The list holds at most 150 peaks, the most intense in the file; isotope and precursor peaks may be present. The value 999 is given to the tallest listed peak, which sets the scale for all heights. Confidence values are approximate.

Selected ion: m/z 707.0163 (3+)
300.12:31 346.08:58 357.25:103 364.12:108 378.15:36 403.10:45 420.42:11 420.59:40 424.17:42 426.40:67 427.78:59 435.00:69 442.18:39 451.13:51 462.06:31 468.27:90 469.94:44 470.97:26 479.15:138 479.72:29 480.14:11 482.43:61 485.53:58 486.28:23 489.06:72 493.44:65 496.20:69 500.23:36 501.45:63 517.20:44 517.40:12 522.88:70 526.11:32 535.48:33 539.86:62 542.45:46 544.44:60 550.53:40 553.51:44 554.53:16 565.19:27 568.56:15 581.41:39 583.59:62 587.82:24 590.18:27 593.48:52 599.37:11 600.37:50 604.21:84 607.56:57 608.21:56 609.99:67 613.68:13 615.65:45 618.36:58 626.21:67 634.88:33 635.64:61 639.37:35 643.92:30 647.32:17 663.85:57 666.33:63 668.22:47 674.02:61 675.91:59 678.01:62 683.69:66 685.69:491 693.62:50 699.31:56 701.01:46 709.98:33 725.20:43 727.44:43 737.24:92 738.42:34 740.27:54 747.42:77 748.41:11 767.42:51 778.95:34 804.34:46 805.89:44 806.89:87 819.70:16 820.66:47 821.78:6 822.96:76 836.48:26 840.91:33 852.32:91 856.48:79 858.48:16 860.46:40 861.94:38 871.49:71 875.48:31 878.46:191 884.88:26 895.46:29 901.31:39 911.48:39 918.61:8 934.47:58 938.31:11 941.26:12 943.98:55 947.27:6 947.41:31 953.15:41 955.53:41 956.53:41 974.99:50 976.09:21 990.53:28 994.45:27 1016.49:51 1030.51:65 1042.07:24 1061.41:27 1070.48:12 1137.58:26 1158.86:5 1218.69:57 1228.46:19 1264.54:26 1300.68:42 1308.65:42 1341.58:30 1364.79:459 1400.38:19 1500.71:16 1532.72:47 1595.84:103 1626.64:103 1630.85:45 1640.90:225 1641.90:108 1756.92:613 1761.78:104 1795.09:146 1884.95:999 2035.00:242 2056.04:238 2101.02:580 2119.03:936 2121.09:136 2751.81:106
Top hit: SM[Oxidation]EDFEPGRVVEQIEPLK [secure]
Modified residues: oxidation on M2; Chemical formula: C92H147N23O32S; Theoretical neutral mass: 2118.0303 Da; Precursor error: -1.5 ppm; Share of listed intensity explained: 34%; Order not shown by the fragments: G8-V11, I14-E15, P16-K18
Annotation: 1884.95 -> y16+, 2119.03 -> precursor+, 1364.79 -> y12+, 1640.90 -> y14+, 878.46 -> y15++, 364.12 -> b3+, 1641.90 -> y14+ 13C, 357.25 -> y3+, 737.24 -> b6-H2O+, 852.32 -> b7+, 856.48 -> y7+, 747.42 -> y13++, 626.21 -> b5+, 678.01 -> y17+++, 934.47 -> y16-NH3++, 608.21 -> b5-H2O+, 1016.49 -> y17++, 701.01 -> precursor-H2O+++, 727.44 -> y6+, 500.23 -> internal-EQIE, 738.42 -> y13-H2O++, 300.12 -> b3-CH4SO+, 599.37 -> y5+

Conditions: Enzyme used for proteolysis: trypsin. These spectra were measured on timsTOF Pro.